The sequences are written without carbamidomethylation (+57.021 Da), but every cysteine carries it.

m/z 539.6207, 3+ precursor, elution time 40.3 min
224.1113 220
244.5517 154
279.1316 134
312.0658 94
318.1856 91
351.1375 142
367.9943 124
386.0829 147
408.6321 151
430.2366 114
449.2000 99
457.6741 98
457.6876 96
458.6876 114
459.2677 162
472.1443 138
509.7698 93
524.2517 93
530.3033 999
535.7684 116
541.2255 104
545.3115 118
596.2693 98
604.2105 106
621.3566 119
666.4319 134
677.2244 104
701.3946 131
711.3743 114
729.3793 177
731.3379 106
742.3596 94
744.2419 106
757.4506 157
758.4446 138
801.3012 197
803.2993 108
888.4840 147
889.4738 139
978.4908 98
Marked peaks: y4 = 459.2677 | y5 = 530.3033 | y8 = 888.4840 | b7 = 729.3793 | b7-H2O = 711.3743
Proposed peptides: {"SQLETAVMNLAVNAR": 0.60, "anything else": 0.40}

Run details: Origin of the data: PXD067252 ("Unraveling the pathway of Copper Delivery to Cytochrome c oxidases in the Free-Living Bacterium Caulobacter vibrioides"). Sampled organism(s): Caulobacter vibrioides NA1000. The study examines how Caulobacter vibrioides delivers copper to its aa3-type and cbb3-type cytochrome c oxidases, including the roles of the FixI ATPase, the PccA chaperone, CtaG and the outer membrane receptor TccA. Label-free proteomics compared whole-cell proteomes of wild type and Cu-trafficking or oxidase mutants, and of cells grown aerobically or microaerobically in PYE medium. Sample conditions: strain: NA1000; material: whole cells. Enzyme: trypsin. Acquisition was done on timsTOF Pro.